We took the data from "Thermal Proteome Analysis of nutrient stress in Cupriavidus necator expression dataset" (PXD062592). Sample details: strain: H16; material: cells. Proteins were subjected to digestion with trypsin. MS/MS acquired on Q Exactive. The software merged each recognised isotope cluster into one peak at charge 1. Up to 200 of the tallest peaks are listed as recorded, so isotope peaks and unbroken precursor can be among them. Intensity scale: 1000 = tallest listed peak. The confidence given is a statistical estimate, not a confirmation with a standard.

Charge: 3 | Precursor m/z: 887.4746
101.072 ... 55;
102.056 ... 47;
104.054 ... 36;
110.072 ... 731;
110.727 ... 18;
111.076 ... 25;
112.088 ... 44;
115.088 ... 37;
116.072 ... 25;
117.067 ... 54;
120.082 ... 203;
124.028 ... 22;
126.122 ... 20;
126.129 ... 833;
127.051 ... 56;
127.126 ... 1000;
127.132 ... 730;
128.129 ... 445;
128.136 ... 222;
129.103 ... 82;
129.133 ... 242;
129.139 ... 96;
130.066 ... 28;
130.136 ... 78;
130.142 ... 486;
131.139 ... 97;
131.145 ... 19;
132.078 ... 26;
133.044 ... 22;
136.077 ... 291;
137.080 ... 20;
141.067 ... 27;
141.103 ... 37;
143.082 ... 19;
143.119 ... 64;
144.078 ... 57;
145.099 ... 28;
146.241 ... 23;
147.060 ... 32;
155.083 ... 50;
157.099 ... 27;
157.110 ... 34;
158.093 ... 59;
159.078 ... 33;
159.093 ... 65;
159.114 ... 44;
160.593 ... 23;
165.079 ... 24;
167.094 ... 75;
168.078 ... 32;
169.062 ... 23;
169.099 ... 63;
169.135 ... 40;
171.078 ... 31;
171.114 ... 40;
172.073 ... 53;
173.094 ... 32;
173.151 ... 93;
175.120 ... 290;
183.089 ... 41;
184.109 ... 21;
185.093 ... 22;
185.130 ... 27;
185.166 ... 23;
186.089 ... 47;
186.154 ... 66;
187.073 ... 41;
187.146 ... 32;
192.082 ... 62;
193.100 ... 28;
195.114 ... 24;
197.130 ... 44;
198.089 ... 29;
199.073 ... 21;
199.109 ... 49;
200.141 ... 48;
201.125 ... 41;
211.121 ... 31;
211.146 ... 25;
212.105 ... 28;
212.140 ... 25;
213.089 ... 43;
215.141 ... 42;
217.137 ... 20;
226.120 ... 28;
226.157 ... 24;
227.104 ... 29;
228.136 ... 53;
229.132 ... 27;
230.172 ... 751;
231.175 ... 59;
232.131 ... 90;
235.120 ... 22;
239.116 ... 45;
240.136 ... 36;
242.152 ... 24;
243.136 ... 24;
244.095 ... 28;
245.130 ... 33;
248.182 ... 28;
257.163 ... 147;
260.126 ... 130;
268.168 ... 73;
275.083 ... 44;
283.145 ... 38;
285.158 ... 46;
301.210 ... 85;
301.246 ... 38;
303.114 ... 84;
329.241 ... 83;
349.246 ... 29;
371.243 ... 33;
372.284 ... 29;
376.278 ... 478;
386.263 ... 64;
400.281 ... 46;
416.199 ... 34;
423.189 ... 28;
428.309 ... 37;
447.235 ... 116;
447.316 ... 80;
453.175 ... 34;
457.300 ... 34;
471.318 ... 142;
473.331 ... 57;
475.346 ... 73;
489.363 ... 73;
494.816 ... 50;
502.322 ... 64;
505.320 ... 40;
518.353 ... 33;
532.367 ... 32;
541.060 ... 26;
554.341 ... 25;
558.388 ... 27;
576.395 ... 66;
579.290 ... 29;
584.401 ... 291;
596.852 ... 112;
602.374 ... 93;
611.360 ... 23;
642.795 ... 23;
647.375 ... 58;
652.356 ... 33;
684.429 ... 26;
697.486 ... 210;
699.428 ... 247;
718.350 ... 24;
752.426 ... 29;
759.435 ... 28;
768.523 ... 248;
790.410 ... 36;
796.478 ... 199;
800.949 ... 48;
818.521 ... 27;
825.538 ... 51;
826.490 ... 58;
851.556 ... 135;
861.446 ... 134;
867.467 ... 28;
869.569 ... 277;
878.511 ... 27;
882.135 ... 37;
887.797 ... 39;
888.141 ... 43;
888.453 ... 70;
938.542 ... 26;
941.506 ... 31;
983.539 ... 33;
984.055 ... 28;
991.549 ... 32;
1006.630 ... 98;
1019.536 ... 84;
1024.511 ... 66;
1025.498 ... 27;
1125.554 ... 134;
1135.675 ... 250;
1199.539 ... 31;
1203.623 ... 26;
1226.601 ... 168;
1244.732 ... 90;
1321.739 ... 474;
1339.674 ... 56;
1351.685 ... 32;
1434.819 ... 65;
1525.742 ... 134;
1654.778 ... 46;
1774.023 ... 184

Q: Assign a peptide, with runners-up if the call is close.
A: [TMT6plex]-GIAILATHEGELTTYATIEGGSAR
Posterior probability: 99%

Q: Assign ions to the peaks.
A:
m/z 127.126: tag reporter
m/z 126.129: tag reporter
m/z 230.172: cleaved tag
m/z 110.072: immonium H
m/z 127.132: tag reporter
m/z 130.142: tag reporter
m/z 1321.739: b11
m/z 128.129: tag reporter
m/z 584.401: b4
m/z 136.077: immonium Y
m/z 175.120: y1
m/z 869.569: b7
m/z 1135.675: b9
m/z 768.523: b6
m/z 129.133: tag reporter
m/z 128.136: tag reporter
m/z 697.486: b5
m/z 1226.601: y12
m/z 471.318: b3
m/z 851.556: b7-H2O
m/z 1125.554: y11
m/z 861.446: y9
m/z 1525.742: y15
m/z 447.235: y5
m/z 596.852: b10++
m/z 1006.630: b8
m/z 131.139: tag reporter
m/z 129.139: tag reporter
m/z 130.136: tag reporter
m/z 1024.511: y10
m/z 1434.819: b12
m/z 231.175: cleaved tag 13C
m/z 158.093: y1-NH3
m/z 494.816: b8-H2O++
m/z 155.083: AT-H2O internal
m/z 102.056: immonium E
m/z 400.281: b2
m/z 239.116: TH internal
m/z 112.088: immonium R-NH3
m/z 197.130: LT-H2O internal
m/z 215.141: LT internal
m/z 187.073: EG internal
m/z 790.410: y8
m/z 157.110: y1-H2O
m/z 453.175: HEGE internal
m/z 159.078: SA internal
m/z 187.146: LT-CO internal
m/z 173.094: AT internal
m/z 211.121: TH-CO internal
m/z 372.284: a2
m/z 145.099: AT-CO internal
m/z 759.435: b13-H2O++
m/z 244.095: EGG internal
m/z 185.130: IA internal
m/z 141.067: SA-H2O internal
m/z 229.132: y2-NH3
m/z 111.076: immonium H 13C
m/z 243.136: EL internal
m/z 169.062: EG-H2O internal
m/z 126.122: tag reporter
m/z 137.080: immonium Y 13C
m/z 131.145: tag reporter

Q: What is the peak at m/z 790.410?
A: m/z 790.410: y8, the last 8 residues (TIEGGSAR), charge 1+.

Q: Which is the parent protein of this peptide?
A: 4-hydroxybutyrate dehydrogenase (gbd, Q59104), residues 102 to 125.

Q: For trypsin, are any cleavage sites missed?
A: There are none.

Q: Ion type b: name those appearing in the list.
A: b2, b3, b4, b5, b6, b7, b8, b9, b10, b11 and b12.